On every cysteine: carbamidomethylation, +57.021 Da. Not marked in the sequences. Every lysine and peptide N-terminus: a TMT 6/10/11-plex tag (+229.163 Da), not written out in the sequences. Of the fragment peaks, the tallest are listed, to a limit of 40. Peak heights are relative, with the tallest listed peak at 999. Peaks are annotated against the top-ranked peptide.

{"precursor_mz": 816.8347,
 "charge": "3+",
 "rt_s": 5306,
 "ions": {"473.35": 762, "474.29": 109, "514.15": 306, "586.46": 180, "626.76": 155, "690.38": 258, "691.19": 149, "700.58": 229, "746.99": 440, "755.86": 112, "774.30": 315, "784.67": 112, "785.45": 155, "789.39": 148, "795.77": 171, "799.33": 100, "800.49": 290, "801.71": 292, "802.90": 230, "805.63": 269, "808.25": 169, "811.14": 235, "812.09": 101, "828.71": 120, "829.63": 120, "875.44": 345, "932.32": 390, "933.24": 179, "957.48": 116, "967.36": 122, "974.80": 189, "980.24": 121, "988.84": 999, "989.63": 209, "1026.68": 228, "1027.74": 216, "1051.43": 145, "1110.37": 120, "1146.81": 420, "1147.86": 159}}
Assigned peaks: 473.35 -> y(2)+; 586.46 -> y(3)+; 700.58 -> y(4)+; 828.71 -> y(5)+; 801.71 -> b(3)+; 1026.68 -> b(5)+; 514.15 -> b(5)++; 626.76 -> b(7)++; 690.38 -> b(8)++; 746.99 -> b(9)++; 875.44 -> b(11)++; 932.32 -> b(12)++; 988.84 -> b(13)++; 474.29 -> y(2)+ isotope
Sequence: TLKPQPQQLQQNLPK
Match confidence: firm
Modified residues: only the fixed ones
Precursor mass error: -0.4 ppm
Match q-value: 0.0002

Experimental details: The sample derives from Homo sapiens. The protease here was trypsin. The mass spectrometer used was Orbitrap Fusion Lumos, with CID as the fragmentation method. The fragment scans are low resolution (about ±0.5 m/z).